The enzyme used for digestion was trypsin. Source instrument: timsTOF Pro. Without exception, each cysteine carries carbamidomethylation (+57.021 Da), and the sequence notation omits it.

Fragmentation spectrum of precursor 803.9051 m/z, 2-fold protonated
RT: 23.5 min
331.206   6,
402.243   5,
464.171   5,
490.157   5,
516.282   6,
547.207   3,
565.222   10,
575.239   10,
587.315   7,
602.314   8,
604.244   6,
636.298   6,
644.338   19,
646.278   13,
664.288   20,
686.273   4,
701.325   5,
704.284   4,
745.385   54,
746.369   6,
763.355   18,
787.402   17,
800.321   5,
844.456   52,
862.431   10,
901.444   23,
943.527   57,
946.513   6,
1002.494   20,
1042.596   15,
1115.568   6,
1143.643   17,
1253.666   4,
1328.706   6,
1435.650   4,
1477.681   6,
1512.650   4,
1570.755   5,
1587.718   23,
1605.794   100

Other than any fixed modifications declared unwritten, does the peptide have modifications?
No modification to report.

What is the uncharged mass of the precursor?
Evaluating 2 × (m/z − 1.00728) gives 1605.796 Da.

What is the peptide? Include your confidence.
YDGQTVVVTGAGGGLGR
Reliability: almost certain

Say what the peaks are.
y4 402.24; b4 464.17; y6 516.28; b5-H2O 547.21; b5 565.22; y7 587.32; y8 644.34; b6-H2O 646.28; b6 664.29; y9 745.39; b7 763.36; y10 844.46; b8 862.43; y11 943.53; b10-H2O 1002.49; y12 1042.60; y13 1143.64; y14-H2O 1253.67; y15 1328.71
Likely also present: GAMDDLTNGQAEAVGR, charge 2, m/z 802.87; its peaks: y3 331.21; b5 490.16; b7 704.28; y8 787.40; y9 901.44; y11 1115.57